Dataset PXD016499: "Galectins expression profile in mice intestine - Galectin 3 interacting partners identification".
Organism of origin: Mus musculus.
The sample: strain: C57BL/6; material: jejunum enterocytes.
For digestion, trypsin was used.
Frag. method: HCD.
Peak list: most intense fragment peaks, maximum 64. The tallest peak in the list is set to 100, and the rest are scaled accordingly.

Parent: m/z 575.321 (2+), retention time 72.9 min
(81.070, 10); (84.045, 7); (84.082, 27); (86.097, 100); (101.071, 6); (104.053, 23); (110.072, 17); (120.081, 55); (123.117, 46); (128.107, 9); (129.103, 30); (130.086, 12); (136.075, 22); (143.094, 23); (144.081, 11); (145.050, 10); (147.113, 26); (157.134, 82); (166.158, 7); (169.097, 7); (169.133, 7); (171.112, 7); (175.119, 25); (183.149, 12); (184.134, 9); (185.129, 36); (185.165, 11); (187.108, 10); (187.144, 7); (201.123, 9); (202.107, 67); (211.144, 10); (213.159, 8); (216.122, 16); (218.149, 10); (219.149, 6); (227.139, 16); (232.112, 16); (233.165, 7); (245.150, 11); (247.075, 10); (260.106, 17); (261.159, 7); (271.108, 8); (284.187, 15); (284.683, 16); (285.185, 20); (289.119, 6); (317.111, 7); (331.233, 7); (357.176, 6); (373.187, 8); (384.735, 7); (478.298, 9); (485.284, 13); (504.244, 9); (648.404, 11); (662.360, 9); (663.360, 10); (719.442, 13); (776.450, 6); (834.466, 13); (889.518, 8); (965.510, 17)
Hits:
* AIMDAGIFIAK | 99%
Theoretical neutral mass: 1148.6264 Da | Cleavages seen: 8 of 10 | Neutral mass: 1148.627 Da
What each peak is:
84.082  immonium K-NH3
86.097  immonium L/I
104.053  immonium M
120.081  immonium F
129.103  y1-H2O
130.086  y1-NH3
147.113  y1
157.134  a2
185.129  b2
201.123  y2-NH3
218.149  y2
331.233  y3
357.176  int. DAGI
478.298  y4
648.404  y6
719.442  y7
834.466  y8
965.510  y9